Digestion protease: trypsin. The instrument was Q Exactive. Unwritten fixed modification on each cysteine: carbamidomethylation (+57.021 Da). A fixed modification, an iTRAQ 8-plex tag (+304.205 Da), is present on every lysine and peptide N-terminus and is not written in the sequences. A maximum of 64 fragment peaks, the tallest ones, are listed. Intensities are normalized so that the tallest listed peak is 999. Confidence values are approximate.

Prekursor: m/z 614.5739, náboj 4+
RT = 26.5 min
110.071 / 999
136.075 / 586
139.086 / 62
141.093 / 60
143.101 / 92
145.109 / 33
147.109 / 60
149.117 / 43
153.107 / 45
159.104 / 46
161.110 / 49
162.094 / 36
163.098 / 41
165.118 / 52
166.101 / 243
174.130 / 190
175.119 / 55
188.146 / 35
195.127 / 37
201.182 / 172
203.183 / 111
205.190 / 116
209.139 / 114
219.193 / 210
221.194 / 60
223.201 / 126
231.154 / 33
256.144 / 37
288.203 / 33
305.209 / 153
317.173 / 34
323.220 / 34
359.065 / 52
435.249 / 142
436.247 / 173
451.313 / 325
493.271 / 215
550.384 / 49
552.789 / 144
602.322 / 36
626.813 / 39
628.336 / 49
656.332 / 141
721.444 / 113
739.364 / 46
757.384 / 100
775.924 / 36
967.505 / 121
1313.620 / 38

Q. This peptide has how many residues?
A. 16 residues in total.

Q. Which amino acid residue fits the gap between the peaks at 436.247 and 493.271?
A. The spacing of 57.024 matches glycine (G), whose residue mass is 57.021.

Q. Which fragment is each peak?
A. 451.31 y(1), 626.81 y(8)++, 436.25 b(1), 493.27 b(2), 656.33 b(3), 757.38 b(4), 967.51 b(6), 552.79 b(7)++, 602.32 b(8)++, 739.36 b(4)-H2O, 628.34 a(3), 110.07 imm(H), 136.08 imm(Y), 305.21 intact tag

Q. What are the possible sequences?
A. MGYTPLHVGCHYGNIK
Reliability: 99%
Lower-ranked matches: -

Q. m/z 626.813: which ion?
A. m/z 626.813 corresponds to y(8)++, i.e. the last 8 residues (GCHYGNIK), charge 2+.